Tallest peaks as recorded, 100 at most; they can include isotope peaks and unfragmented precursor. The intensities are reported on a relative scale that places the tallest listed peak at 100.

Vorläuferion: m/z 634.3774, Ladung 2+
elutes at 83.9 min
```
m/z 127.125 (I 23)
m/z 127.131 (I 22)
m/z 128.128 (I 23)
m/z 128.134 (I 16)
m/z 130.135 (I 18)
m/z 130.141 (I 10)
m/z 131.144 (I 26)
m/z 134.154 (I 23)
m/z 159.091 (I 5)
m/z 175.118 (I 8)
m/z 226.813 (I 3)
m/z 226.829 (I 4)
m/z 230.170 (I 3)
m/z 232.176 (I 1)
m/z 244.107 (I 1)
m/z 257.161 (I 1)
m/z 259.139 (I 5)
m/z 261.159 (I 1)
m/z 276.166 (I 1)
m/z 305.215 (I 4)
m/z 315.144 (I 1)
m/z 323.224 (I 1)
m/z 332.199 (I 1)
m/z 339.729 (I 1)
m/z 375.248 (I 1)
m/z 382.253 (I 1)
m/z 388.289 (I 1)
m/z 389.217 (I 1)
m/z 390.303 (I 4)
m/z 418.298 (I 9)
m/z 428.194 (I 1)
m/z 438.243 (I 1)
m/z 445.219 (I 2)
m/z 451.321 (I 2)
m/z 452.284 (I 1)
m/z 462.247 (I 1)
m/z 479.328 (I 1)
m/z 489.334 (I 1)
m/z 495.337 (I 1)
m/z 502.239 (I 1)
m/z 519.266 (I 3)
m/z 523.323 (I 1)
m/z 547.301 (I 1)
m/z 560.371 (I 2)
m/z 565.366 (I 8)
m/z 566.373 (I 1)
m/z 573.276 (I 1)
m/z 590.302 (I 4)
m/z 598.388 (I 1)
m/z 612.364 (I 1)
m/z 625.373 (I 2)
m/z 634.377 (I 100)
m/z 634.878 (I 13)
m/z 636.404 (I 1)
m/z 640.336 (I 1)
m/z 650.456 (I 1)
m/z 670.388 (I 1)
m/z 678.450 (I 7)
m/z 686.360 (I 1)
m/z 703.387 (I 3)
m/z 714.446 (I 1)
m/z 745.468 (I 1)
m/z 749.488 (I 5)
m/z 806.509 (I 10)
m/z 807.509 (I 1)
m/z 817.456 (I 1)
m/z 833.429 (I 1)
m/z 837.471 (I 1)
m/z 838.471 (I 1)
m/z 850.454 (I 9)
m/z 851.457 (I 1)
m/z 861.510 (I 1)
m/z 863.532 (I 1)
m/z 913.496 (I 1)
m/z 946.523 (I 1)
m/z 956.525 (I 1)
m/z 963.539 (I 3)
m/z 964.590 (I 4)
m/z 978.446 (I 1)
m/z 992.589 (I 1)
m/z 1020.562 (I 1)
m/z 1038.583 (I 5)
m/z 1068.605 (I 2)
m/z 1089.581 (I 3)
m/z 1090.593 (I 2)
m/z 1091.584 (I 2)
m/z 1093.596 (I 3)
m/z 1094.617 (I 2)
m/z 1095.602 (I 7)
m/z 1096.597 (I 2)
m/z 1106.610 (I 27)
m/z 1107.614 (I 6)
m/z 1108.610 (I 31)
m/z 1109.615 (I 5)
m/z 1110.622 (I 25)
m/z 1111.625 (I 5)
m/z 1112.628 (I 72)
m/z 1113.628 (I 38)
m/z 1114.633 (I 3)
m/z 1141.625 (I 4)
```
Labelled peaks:
634.377 → precursor 2+
131.144 → tag reporter
134.154 → tag reporter
128.128 → tag reporter
127.125 → tag reporter
127.131 → tag reporter
130.135 → tag reporter
128.134 → tag reporter
634.878 → precursor 2+ isotope
806.509 → b5
130.141 → tag reporter
850.454 → y7
418.298 → b1
565.366 → b2
175.118 → y1
678.450 → b3
749.488 → b4
159.091 → imm W
259.139 → y2-NH3
590.302 → y5
390.303 → a1
964.590 → a6
305.215 → tag ion
703.387 → y6
519.266 → y4
625.373 → precursor-H2O 2+
445.219 → y3-NH3
992.589 → b6
573.276 → y5-NH3
650.456 → a3
502.239 → y4-NH3
807.509 → b5 isotope
276.166 → y2
851.457 → y7 isotope
686.360 → y6-NH3
833.429 → y7-NH3
566.373 → b2 isotope
462.247 → y3
315.144 → int AGW
389.217 → int FIAG
Candidate: [TMTpro]-LFIAGWTR
How sure: 99%
Molecular formula: C55[13C]7H95N13[15N]2O13
Theoretical neutral mass: 1266.7409 Da
Precursor error: -0.5 ppm
Matched intensity: 57%
Cleavages seen: 7 of 7
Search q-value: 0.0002
Measured neutral mass: 1266.740 Da
Residues the ladder does not order: none

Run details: Protein digestion was performed with trypsin. The peptides were measured on Orbitrap Fusion Lumos.